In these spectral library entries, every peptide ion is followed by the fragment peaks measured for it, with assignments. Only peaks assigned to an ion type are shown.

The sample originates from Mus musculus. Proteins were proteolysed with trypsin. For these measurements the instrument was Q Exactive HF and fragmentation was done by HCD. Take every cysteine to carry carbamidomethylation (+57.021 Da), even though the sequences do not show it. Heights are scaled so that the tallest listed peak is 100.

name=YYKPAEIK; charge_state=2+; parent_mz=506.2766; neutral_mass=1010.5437
# mass,Abundance,Ion
129.102,100,y1-H2O
130.086,23,y1-NH3
136.075,73,imm Y
147.112,59,y1
260.195,12,y2
299.137,27,a2
557.327,37,y5
685.422,22,y6
848.485,7,y7
Certainty: 98%

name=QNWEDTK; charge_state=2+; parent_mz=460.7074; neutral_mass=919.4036
# mass,Abundance,Ion
129.102,98,y1-H2O
130.086,53,y1-NH3
147.112,100,y1
159.091,49,imm W
225.097,18,b2-H2O
226.081,15,b2-NH3
230.148,14,y2-H2O
248.159,89,y2
331.143,9,y5-NH3++
363.186,24,y3
451.702,14,prec-H2O++
474.217,14,y4-H2O
492.228,24,y4
540.218,9,b4-H2O
655.245,25,b5-H2O
678.305,24,y5
Certainty: 99%

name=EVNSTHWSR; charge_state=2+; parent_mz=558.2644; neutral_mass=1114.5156
# mass,Abundance,Ion
158.092,4,y1-NH3
174.086,4,int. NS-CO
175.118,25,y1
184.072,4,int. NS-H2O
201.122,100,a2
202.082,6,int. NS
211.107,19,b2-H2O
229.117,16,b2
262.150,23,y2
293.147,15,y4++
325.149,13,b3-H2O
343.161,5,b3
343.670,9,y5++
387.187,6,y6++
435.202,6,y7-H2O++
435.694,10,y7-NH3++
440.186,4,int. NSTH
444.207,27,y7++
448.228,42,y3
485.231,4,y8-NH3++
493.745,9,y8++
549.258,25,prec-H2O++
585.288,40,y4
650.288,4,b6-H2O
686.335,29,y5
773.366,37,y6
869.397,4,y7-H2O
870.382,11,y7-NH3
887.408,76,y7
Certainty: 99%

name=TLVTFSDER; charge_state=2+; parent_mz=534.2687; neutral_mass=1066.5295
# mass,Abundance,Ion
120.080,100,imm F
158.092,5,y1-NH3
173.128,7,int. VT-CO
175.118,31,y1
183.112,4,int. VT-H2O
187.143,78,a2
197.128,4,b2-H2O
201.122,24,int. VT
215.138,47,b2
249.122,48,int. TF
304.160,24,y2
506.223,6,y4
653.285,12,y5
754.334,44,y6
835.393,3,y7-H2O
853.401,40,y7
Certainty: 99%